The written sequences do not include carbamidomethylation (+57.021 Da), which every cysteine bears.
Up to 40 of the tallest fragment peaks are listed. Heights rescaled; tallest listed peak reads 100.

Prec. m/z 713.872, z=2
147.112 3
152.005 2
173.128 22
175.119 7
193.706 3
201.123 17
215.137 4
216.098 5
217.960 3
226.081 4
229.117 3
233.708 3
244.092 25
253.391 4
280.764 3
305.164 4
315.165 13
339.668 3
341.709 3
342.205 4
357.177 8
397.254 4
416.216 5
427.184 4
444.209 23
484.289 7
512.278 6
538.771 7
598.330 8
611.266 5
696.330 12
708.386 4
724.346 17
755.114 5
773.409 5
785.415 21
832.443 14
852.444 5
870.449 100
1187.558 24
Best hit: SLNELPASMSHLK
Estimated probability: 0.99
Other contenders: -
Formula: C61H103N17O20S
Theoretical neutral mass: 1425.7286 Da
Explained intensity: 60%
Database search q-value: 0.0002
Source protein: Uncharacterized RNA methyltransferase Bd2056 (Bd2056, Q6MLF5)
Measured neutral mass: 1425.729 Da
Stretches of unproven order: S1-L2, A7-M9, H11-L12
Ion assignments: 147.112 is y1, 397.254 is y3, 484.289 is y4, 773.409 is y7, 870.449 is y8, 201.123 is b2, 315.165 is b3, 444.209 is b4, 852.444 is y8-H2O, 427.184 is b4-NH3, 173.128 is a2, 416.216 is a4, 216.098 is internal NE-CO, 226.081 is internal NE-H2O, 244.092 is internal NE, 357.177 is internal LNE

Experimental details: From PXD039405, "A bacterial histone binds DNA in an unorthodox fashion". Recorded for this sample: organism: Bdellovibrio bacteriovorus; material: cells; extract: whole cell extract; method: Q Exactive, HCD, 120 min gradient. Proteolysis was carried out with trypsin. MS2 fragmentation method: HCD.